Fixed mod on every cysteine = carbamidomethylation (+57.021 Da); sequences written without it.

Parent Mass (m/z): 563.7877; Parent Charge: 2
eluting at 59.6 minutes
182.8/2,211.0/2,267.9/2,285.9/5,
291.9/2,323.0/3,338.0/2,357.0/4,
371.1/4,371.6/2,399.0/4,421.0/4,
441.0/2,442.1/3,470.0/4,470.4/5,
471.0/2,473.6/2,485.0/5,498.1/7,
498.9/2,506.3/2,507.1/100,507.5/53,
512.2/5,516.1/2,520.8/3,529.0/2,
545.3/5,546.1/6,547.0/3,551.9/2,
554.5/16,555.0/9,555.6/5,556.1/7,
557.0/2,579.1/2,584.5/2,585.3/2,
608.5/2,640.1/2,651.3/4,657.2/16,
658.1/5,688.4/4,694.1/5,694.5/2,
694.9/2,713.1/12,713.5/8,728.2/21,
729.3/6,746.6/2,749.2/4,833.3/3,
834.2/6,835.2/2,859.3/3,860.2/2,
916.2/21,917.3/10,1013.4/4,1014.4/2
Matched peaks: 211.0: b2 | 338.0: y2 | 371.1: a4 | 399.0: b4 | 442.1: a5 | 470.0: b5 | 485.0: y3 | 507.1: y9^2 | 554.5: precursor-H2O^2 | 556.1: y4 | 557.0: y4 iso1 | 640.1: y5-NH3 | 657.2: y5 | 658.1: y5 iso1 | 728.2: y6 | 729.3: y6 iso1 | 859.3: y7 | 860.2: y7 iso1 | 916.2: y8 | 917.3: y8 iso1 | 1013.4: y9 | 1014.4: y9 iso1
Best match: LPGMATAFYR [secure, 99%]
Elemental formula: C52H79N13O13S
Calculated mass: 1125.5641 Da
Intensity explained: 55%
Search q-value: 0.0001
Neutral mass: 1125.561 Da

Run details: Source species: Rhizobium cf. leguminosarum. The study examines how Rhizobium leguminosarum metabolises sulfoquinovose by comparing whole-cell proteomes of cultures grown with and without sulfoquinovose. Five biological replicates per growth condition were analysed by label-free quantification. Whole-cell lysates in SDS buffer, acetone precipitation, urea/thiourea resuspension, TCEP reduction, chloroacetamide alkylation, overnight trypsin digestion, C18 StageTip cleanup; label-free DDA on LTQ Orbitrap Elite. Sample details: material: whole cell lysate; treatment: sulfoquinovose. Digestion of the proteins employed trypsin. Instrument: LTQ Orbitrap Elite, CID. Fragment masses are of low resolution, good to about 0.5 m/z.